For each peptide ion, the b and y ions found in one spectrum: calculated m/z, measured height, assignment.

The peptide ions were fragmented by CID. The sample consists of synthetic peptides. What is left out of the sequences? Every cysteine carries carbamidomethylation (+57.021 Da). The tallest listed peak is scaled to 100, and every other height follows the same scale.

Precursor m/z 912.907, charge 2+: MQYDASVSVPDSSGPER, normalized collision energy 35
260.106[1%] b2
304.162[1%] y2
401.214[1%] y3
423.170[1%] b3
458.236[2%] y4
538.197[2%] b4
545.268[2%] y5
565.278[1%] y11²⁺
609.234[2%] b5
632.300[5%] y6
644.312[1%] y13²⁺
696.266[3%] b6
747.327[1%] y7
783.358[3%] y15²⁺
795.334[9%] b7
844.380[100%] y8
847.387[4%] y16²⁺
882.366[5%] b8
943.448[11%] y9
981.435[12%] b9
1030.480[35%] y10
1078.487[1%] b10
1129.548[6%] y11
1193.514[8%] b11
1216.580[6%] y12
1280.546[1%] b12
1287.618[2%] y13
1367.578[1%] b13
1402.645[2%] y14
1424.600[1%] b14
1521.653[1%] b15
1565.708[2%] y15
1650.695[1%] b16

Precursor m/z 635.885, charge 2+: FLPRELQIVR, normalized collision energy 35
261.160[12%] b2
274.187[6%] y2
322.182[2%] b5²⁺
358.213[2%] b3
387.271[10%] y3
442.753[10%] b7²⁺
457.283[3%] y7²⁺
499.295[11%] b8²⁺
505.809[89%] y8²⁺
514.314[16%] b4
515.330[19%] y4
548.829[4%] b9²⁺
562.351[15%] y9²⁺
628.414[56%] y5
643.356[16%] b5
756.440[11%] b6
757.457[47%] y6
884.499[37%] b7
913.558[4%] y7
997.583[46%] b8
1010.611[8%] y8
1096.651[100%] b9
1123.695[5%] y9

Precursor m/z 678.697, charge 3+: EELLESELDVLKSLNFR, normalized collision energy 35
218.619[1%] y3²⁺
259.092[1%] b2
275.161[1%] y4²⁺
318.677[1%] y5²⁺
322.187[1%] y2
372.177[1%] b3
382.724[2%] y6²⁺
436.230[2%] y3
439.266[9%] y7²⁺
485.261[1%] b4
488.801[1%] y8²⁺
546.314[2%] y9²⁺
549.314[2%] y4
602.856[4%] y10²⁺
614.303[1%] b5
636.346[4%] y5
667.377[22%] y11²⁺
699.872[1%] b12²⁺
710.893[40%] y12²⁺
764.441[1%] y6
775.415[100%] y13²⁺
830.378[1%] b7
831.957[29%] y14²⁺
877.525[1%] y7
888.499[15%] y15²⁺
930.485[1%] b16²⁺
943.462[1%] b8
953.020[1%] y16²⁺
976.594[1%] y8
1058.489[1%] b9
1091.621[1%] y9
1157.557[1%] b10
1204.705[1%] y10
1270.641[1%] b11
1333.747[1%] y11
1398.736[1%] b12

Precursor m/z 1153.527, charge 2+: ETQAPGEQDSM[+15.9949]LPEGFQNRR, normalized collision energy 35
331.220[1%] y2
359.156[1%] b3
430.193[4%] b4
445.263[2%] y3
527.246[74%] b5
573.322[2%] y4
584.267[2%] b6
632.317[1%] y10²⁺
675.833[97%] y11²⁺
713.310[7%] b7
720.390[1%] y5
733.346[2%] y12²⁺
777.411[55%] y6
797.376[25%] y13²⁺
841.369[5%] b8
861.897[2%] y14²⁺
890.408[3%] y15²⁺
938.934[23%] y16²⁺
956.396[37%] b9
1003.507[14%] y8
1038.482[8%] y18²⁺
1043.428[6%] b10
1066.471[3%] b19²⁺
1116.591[8%] y9
1190.463[1%] b11
1263.626[3%] y10
1303.547[7%] b12
1350.658[100%] y11
1400.600[1%] b13
1465.685[7%] y12
1529.642[13%] b14
1586.664[1%] b15
1593.744[2%] y13
1733.732[1%] b16
1861.791[2%] b17
1876.861[1%] y16

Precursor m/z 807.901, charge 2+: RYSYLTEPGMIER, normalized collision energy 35
304.162[1%] y2
320.172[1%] b2
392.703[1%] b6²⁺
407.204[1%] b3
416.205[1%] y7²⁺
417.246[1%] y3
457.224[1%] b7²⁺
523.271[1%] y9²⁺
534.261[1%] b9²⁺
548.286[1%] y4
570.267[2%] b4
599.782[1%] b10²⁺
605.308[1%] y5
648.319[1%] y11²⁺
656.324[1%] b11²⁺
683.351[4%] b5
702.360[100%] y6
729.850[1%] y12²⁺
784.399[9%] b6
831.403[3%] y7
913.441[80%] b7
932.451[7%] y8
1010.494[1%] b8
1045.535[5%] y9
1067.516[6%] b9
1198.556[10%] b10
1208.598[4%] y10
1295.630[8%] y11
1311.640[6%] b11
1440.683[21%] b12
1458.693[14%] y12

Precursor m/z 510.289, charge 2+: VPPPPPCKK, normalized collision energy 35
147.113[4%] y1
197.128[16%] b2
275.208[2%] y2
294.181[3%] b3
315.176[4%] y5²⁺
363.702[9%] y6²⁺
391.234[4%] b4
412.228[91%] y7²⁺
435.238[14%] y3
437.236[4%] b8²⁺
460.755[100%] y8²⁺
488.287[20%] b5
532.291[11%] y4
585.340[3%] b6
629.344[8%] y5
726.397[10%] y6
745.370[3%] b7
823.449[77%] y7
873.465[5%] b8
920.502[1%] y8

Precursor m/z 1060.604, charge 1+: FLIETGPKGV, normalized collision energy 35
303.203[2%] y3
374.244[3%] b3
400.255[41%] y4
457.277[56%] y5
503.286[6%] b4
558.325[100%] y6
604.334[6%] b5
661.356[13%] b6
687.367[50%] y7
758.408[3%] b7
800.451[46%] y8
886.503[25%] b8
913.535[7%] y9
943.525[93%] b9

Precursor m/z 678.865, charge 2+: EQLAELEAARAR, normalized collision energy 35
246.156[8%] y2
258.108[9%] b2
337.191[1%] y6²⁺
371.193[8%] b3
393.733[32%] y7²⁺
402.257[3%] y3
442.230[3%] b4
458.254[6%] y8²⁺
473.294[6%] y4
493.773[16%] y9²⁺
544.331[50%] y5
550.315[23%] y10²⁺
556.291[2%] b10²⁺
571.272[7%] b5
591.809[1%] b11²⁺
614.344[100%] y11²⁺
673.374[3%] y6
684.356[3%] b6
786.458[30%] y7
813.399[6%] b7
884.436[2%] b8
915.501[11%] y8
955.473[1%] b9
986.538[12%] y9
1099.622[5%] y10
1111.574[12%] b10
1182.611[26%] b11
1227.680[1%] y11

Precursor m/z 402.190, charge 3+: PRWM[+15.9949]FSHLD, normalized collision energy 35
127.584[1%] b2²⁺
134.045[3%] y1
220.624[2%] b3²⁺
236.114[1%] y4²⁺
247.129[11%] y2
254.161[16%] b2
294.142[10%] b4²⁺
309.648[4%] y5²⁺
383.165[18%] y6²⁺
384.188[95%] y3
411.192[3%] b6²⁺
440.240[7%] b3
471.220[25%] y4
476.205[22%] y7²⁺
479.721[100%] b7²⁺
536.263[11%] b8²⁺
554.256[16%] y8²⁺
587.276[4%] b4
618.288[15%] y5
734.344[2%] b5
765.324[1%] y6
821.376[3%] b6
958.435[1%] b7

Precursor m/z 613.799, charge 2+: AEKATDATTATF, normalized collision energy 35
201.087[2%] b2
267.134[30%] y2
329.182[5%] b3
338.171[5%] y3
344.169[1%] b7²⁺
394.693[1%] b8²⁺
400.219[5%] b4
439.219[10%] y4
445.217[2%] b9²⁺
480.735[10%] b10²⁺
501.267[13%] b5
513.759[4%] y10²⁺
531.259[100%] b11²⁺
540.266[50%] y5
578.280[6%] y11²⁺
687.331[23%] b7
726.330[7%] y7
788.378[24%] b8
827.378[3%] y8
889.426[10%] b9
898.415[6%] y9
960.463[43%] b10
1026.510[5%] y10
1061.511[17%] b11

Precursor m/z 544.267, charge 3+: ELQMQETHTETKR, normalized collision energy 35
175.119[1%] y1
202.634[1%] y3²⁺
243.134[3%] b2
267.156[1%] y4²⁺
303.214[1%] y2
317.680[2%] y5²⁺
371.193[3%] b3
386.209[5%] y6²⁺
404.262[2%] y3
436.733[15%] y7²⁺
499.224[1%] b8²⁺
501.254[28%] y8²⁺
502.233[16%] b4
565.283[46%] y9²⁺
614.269[1%] b10²⁺
630.804[100%] y10²⁺
634.352[1%] y5
664.793[1%] b11²⁺
694.833[37%] y11²⁺
751.375[1%] y12²⁺
759.334[1%] b6
771.411[1%] y6
860.382[1%] b7
872.458[1%] y7
997.441[1%] b8
1001.501[1%] y8
1129.560[1%] y9
1227.531[1%] b10
1328.579[1%] b11

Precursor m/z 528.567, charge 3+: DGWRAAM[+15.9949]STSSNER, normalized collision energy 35
173.056[1%] b2
175.119[4%] y1
253.122[1%] y4²⁺
258.122[1%] b4²⁺
293.640[1%] b5²⁺
296.638[4%] y5²⁺
304.162[3%] y2
329.159[4%] b6²⁺
347.162[3%] y6²⁺
359.135[4%] b3
390.678[3%] y7²⁺
402.677[33%] b7²⁺
418.204[9%] y3
446.193[15%] b8²⁺
464.195[7%] y8²⁺
496.716[84%] b9²⁺
499.714[7%] y9²⁺
505.237[36%] y4
515.236[4%] b4
535.233[1%] y10²⁺
540.232[6%] b10²⁺
583.748[2%] b11²⁺
586.273[3%] b5
592.269[100%] y5
613.283[9%] y11²⁺
640.770[4%] b12²⁺
657.310[9%] b6
693.316[8%] y6
705.291[4%] b13²⁺
706.323[10%] y12²⁺
734.833[6%] y13²⁺
780.348[16%] y7
804.346[6%] b7
891.378[3%] b8
927.384[2%] y8
992.425[2%] b9
998.421[1%] y9
1079.458[1%] b10
1166.490[1%] b11
1225.559[1%] y11

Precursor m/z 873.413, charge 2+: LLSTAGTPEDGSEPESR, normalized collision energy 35
262.151[2%] y2
314.207[1%] b3
391.194[1%] y3
415.255[1%] b4
486.292[4%] b5
488.246[24%] y4
503.210[1%] y9²⁺
543.314[1%] b6
551.736[1%] y10²⁺
602.260[1%] y11²⁺
617.289[5%] y5
644.361[10%] b7
666.289[1%] y13²⁺
704.321[2%] y6
716.813[4%] y14²⁺
741.414[1%] b8
760.329[11%] y15²⁺
761.342[16%] y7
816.871[1%] y16²⁺
876.369[1%] y8
985.484[7%] b10
1005.412[2%] y9
1042.505[1%] b11
1102.465[100%] y10
1129.537[1%] b12
1203.512[9%] y11
1258.580[14%] b13
1260.534[37%] y12
1331.571[7%] y13
1432.619[1%] y14
1484.675[2%] b15
1519.651[2%] y15
1571.707[1%] b16